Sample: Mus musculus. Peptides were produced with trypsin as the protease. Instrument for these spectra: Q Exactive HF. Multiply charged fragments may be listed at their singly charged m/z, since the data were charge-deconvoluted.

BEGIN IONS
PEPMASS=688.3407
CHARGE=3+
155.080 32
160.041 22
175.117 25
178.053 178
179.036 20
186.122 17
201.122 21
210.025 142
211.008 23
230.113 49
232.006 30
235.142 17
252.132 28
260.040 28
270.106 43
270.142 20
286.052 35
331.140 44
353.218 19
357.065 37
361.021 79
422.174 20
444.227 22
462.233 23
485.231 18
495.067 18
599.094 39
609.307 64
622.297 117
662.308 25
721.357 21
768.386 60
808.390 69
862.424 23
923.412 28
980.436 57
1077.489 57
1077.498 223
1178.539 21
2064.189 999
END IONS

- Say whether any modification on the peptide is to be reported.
  Yes. Reportable: carbamidomethylation on C19.

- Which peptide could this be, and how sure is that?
  TQSPATLSVTPGDSVSLSC[+57.0215]R - 0.99

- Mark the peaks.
  y10 (1077.498), y5 (622.297), y7 (808.390), b8-H2O (768.386), y9 (980.436), b2 (230.113), internal PGD (270.106), internal PAT-H2O (252.132), y8 (923.412), y1 (175.117), y6 (721.357), y11 (1178.539), y3 (422.174), internal PAT (270.142), b5 (485.231)

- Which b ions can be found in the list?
  b2 and b5.

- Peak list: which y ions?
  y1, y3, y5, y6, y7, y8, y9, y10 and y11.

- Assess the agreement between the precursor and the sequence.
  The mass error is +0.1 ppm, as the calculated m/z is 688.3406.

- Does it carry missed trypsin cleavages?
  No, none.